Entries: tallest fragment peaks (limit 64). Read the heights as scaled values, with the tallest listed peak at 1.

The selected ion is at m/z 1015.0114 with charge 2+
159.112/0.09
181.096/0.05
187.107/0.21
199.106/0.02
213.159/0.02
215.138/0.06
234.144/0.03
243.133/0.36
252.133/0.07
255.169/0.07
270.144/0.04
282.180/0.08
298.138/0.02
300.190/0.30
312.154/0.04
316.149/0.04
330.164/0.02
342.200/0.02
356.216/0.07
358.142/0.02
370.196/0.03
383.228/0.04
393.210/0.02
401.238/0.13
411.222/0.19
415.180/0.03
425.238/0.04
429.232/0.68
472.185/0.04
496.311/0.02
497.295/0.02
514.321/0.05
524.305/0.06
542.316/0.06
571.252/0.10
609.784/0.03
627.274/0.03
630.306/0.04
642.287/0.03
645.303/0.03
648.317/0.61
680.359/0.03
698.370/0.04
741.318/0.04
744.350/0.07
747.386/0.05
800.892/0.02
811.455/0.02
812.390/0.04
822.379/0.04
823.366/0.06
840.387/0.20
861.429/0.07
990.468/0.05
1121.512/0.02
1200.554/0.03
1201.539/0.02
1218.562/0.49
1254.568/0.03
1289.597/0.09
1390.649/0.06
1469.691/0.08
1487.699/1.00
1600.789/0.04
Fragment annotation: 234.14: y2 +SK, 648.32: y6, 747.39: y7 +V, 861.43: y8 +N, 990.47: y9 +E, 1121.51: y10 +M, 1218.56: y11 +P, 609.78: y11^2+, 1289.60: y12 +A, 645.30: y12^2+, 1390.65: y13 +T, 1487.70: y14 +P, 744.35: y14^2+, 1600.79: y15 +I, 800.89: y15^2+, 187.11: b2 +SV, 300.19: b3 +I, 429.23: b4 +E, 542.32: b5 +I, 811.46: b8 +PTA, 630.31: y6-H2O, 1200.55: y11-H2O, 1201.54: y11-NH3, 1469.69: y14-H2O, 282.18: b3-H2O, 411.22: b4-H2O, 524.31: b5-H2O, 159.11: a2, 401.24: a4, 514.32: a5, 181.10: int(PT-H2O), 199.11: int(PT), 213.16: int(VI), 215.14: int(IE-CO), 243.13: int(IE), 252.13: int(PTA-H2O), 270.14: int(PTA), 342.20: int(VIE), 356.22: int(IEI), 358.14: int(PME), 383.23: int(IPTA), 415.18: int(PSTE), 472.19: int(PMEN), 571.25: int(PMENV), 627.27: int(PTAPME)
Shortlist: {"SVIEIPTAPMENVPSTESK": 0.99}
Backbone bonds with an ion: 13 of 18; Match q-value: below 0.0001

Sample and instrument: Organisms in this study: Macaca mulatta and Rattus norvegicus. The study develops an antibody-free, single-shot LC-MS/MS method to profile phosphorylation across the whole heat-stable tau protein, first in young versus aged rat frontal cortex and then in rhesus macaque prefrontal cortex. Macaques of different ages, young (<18 years) and aged (>18 years), including an aged animal with known low tau phosphorylation, were analysed. Each sample was run as total lysate and after TiO2 phosphopeptide enrichment, using either DTT or TCEP reduction. Heat-stable (boiled, high salt, beta-mercaptoethanol) brain lysate; DTT or TCEP reduction, iodoacetamide alkylation, trypsin digestion, C18 desalting; total or TiO2-enriched phosphopeptides; nanoAcquity C18 140 min gradient, Q Exactive Plus, top-20 DDA HCD. The sample: material: dorsolateral prefrontal cortex; time: 15.5 years of age; age group: young; extract: heat-stable fraction, total lysate (unenriched). Proteolytic enzyme: trypsin.